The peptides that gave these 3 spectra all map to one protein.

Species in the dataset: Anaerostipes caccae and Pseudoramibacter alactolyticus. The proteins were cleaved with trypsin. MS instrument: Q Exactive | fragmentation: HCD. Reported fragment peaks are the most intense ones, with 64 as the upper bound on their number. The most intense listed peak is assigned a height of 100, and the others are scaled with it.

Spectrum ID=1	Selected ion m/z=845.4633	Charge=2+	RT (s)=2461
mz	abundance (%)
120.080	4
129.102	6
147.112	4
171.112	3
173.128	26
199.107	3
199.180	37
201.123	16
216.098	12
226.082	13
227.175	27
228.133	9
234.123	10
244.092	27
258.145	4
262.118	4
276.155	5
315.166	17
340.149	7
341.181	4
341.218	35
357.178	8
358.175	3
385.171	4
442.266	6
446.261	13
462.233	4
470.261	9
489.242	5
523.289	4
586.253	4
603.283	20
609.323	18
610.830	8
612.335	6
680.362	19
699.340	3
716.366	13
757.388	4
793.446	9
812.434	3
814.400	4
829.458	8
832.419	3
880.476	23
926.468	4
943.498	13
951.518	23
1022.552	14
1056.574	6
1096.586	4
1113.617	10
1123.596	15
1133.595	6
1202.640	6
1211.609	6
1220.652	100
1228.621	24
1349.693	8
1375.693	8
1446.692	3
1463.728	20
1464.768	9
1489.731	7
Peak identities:
  147.112 y1 +K
  276.155 y2 +E
  446.261 y4 +GL
  609.323 y5 +Y
  680.362 y6 +A
  793.446 y7 +L
  880.476 y8 +S
  951.518 y9 +A
  1022.552 y10 +A
  1123.596 y11 +T
  1220.652 y12 +P
  610.830 y12^2
  1349.693 y13 +E
  1463.728 y14 +N
  227.175 b2 +II
  341.218 b3 +N
  470.261 b4 +E
  129.102 y1-H2O
  258.145 y2-H2O
  1202.640 y12-H2O
  199.180 a2
  442.266 a4
  171.112 int(GL)
  173.128 int(SL-CO)
  199.107 int(PT)
  201.123 int(SL)
  216.098 int(NE-CO)
  226.082 int(NE-H2O)
  228.133 int(IN)
  244.092 int(NE)
  341.181 int(PTAA)
  357.178 int(INE)
Peptide call: IINEPTAASLAYGLEK
Reliability: good, 90%

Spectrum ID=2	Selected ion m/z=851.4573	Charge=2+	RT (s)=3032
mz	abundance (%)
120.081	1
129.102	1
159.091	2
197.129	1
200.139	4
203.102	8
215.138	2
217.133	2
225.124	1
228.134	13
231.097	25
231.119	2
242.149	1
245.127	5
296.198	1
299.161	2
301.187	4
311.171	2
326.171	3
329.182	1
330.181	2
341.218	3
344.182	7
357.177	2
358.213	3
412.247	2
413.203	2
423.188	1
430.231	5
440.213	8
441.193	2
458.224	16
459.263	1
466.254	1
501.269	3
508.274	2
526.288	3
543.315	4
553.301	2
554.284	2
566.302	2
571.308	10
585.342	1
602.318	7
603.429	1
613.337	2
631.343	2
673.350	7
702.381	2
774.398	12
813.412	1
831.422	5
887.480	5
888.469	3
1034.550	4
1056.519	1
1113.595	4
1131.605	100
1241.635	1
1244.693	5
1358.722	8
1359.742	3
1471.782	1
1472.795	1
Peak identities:
  301.187 y3 +GPK
  430.231 y4 +E
  501.269 y5 +A
  602.318 y6 +T
  673.350 y7 +A
  774.398 y8 +T
  887.480 y9 +I
  1034.550 y10 +F
  1131.605 y11 +P
  566.302 y11^2
  1244.693 y12 +L
  1358.722 y13 +N
  231.097 b2 +TE
  344.182 b3 +I
  458.224 b4 +N
  571.308 b5 +L
  129.102 y1-H2O
  413.203 y4-NH3
  1113.595 y11-H2O
  326.171 b3-H2O
  440.213 b4-H2O
  441.193 b4-NH3
  553.301 b5-H2O
  554.284 b5-NH3
  203.102 a2
  543.315 a5
  197.129 int(IT-H2O)
  200.139 int(IN-CO)
  215.138 int(IT)
  217.133 int(PF-CO)
  228.134 int(IN)
  245.127 int(PF)
  341.218 int(INL)
  357.177 int(EIN)
  358.213 int(LPF)
  459.263 int(PFIT)
  631.343 int(PFITAT)
  120.081 immonium F
Peptide call: TEINLPFITATAEGPK
Reliability: firm, 99%

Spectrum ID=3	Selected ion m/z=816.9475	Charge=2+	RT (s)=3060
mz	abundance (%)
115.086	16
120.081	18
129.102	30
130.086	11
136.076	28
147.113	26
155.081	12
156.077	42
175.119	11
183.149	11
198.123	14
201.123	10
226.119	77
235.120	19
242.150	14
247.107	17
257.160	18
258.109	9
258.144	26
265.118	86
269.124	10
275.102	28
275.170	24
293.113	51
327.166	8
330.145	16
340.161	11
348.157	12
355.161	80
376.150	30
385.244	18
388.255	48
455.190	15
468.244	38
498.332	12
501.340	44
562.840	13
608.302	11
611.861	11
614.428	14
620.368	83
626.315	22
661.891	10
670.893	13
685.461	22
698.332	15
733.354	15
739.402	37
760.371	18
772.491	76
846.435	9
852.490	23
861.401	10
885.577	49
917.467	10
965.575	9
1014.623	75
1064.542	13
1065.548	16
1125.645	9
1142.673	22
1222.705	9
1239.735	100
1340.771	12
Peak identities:
  147.113 y1 +K
  275.170 y2 +Q
  388.255 y3 +L
  501.340 y4 +I
  614.428 y5 +I
  685.461 y6 +A
  772.491 y7 +S
  885.577 y8 +I
  1014.623 y9 +E
  1142.673 y10 +Q
  1239.735 y11 +P
  620.368 y11^2
  1340.771 y12 +T
  670.893 y12^2
  293.113 b2 +EY
  861.401 b7
  129.102 y1-H2O
  130.086 y1-NH3
  257.160 y2-H2O
  258.144 y2-NH3
  1125.645 y10-NH3
  562.840 y10-H2O^2
  1222.705 y11-NH3
  611.861 y11-NH3^2
  661.891 y12-H2O^2
  275.102 b2-H2O
  376.150 b3-H2O
  265.118 a2
  198.123 int(PQ-CO)
  201.123 int(IS)
  226.119 int(PQ)
  242.150 int(LQ)
  258.109 int(QE)
  327.166 int(TPQ)
  355.161 int(PQE)
  385.244 int(ISAI)
  468.244 int(PQEI)
  626.315 int(PQEISA)
  136.076 immonium Y
Peptide call: EYTPQEISAIILQK
Reliability: firm, 99%

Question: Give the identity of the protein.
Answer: Chaperone protein DnaK (dnaK, E6MK02, Pseudoramibacter alactolyticus).

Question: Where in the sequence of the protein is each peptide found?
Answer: EYTPQEISAIILQK (86-99), IINEPTAASLAYGLEK (145-160), TEINLPFITATAEGPK (251-266).

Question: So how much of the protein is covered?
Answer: 46 of 615 amino acid residues (7%).